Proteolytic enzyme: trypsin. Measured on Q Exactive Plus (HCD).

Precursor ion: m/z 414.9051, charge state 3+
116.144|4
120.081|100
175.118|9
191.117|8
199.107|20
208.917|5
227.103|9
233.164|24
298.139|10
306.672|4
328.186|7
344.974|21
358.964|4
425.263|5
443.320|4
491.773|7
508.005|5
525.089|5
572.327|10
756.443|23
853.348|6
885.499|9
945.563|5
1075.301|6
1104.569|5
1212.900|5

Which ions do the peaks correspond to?
m/z 175.118: y1
m/z 425.263: y3
m/z 572.327: y4
m/z 756.443: y6
m/z 885.499: y7
m/z 491.773: y8(2+)
m/z 328.186: y8(3+)
m/z 233.164: a2
m/z 199.107: int(PE-CO)
m/z 227.103: int(PE)
m/z 298.139: int(PEA)
m/z 120.081: imm(F)

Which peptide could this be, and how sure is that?
FLPEALFLHR
Assignment confidence: 0.99